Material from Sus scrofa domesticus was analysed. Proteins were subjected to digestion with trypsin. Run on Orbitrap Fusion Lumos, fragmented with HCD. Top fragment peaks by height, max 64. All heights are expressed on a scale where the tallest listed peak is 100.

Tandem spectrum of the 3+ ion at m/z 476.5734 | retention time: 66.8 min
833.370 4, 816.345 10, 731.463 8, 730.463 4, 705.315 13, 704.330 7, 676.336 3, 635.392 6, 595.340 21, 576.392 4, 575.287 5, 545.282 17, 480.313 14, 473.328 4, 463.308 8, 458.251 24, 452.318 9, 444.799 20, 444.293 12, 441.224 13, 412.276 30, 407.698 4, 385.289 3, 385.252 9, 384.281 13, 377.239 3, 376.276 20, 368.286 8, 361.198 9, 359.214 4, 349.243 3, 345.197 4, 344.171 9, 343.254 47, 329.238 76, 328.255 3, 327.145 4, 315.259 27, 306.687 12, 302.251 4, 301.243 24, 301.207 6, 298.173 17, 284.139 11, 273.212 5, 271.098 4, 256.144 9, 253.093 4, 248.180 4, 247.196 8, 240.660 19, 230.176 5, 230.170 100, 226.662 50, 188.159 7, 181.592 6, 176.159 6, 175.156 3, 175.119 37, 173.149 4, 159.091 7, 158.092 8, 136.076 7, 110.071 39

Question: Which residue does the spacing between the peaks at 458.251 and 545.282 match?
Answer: A difference of 87.031 is observed; it matches serine (S), residue mass 87.032.

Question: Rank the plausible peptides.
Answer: (+229.16)-LHDQC(+57.02)SPWR (99%)

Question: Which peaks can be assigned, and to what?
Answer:
110.071 Imm-H
158.092 y1-17
159.091 Imm-W
175.119 y1
230.170 intact tag
240.660 b2^2+
298.173 b3^2+
315.259 a1
343.254 b1
344.171 y2-17
361.198 y2
441.224 y3-17
452.318 a2
458.251 y3
480.313 b2
545.282 y4
595.340 b3
705.315 y5
816.345 y6-17
833.370 y6

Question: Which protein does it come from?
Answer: Folate receptor 3 (gamma) (FOLR1, A0A8D1AUS2), residues 140 to 148 (shared; other genes: 2).

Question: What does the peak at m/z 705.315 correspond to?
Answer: Ion: y5. m/z: 705.315. Corresponds to the last 5 residues (CSPWR), charge 1+.

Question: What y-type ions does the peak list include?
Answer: y1, y2, y3, y4, y5 and y6.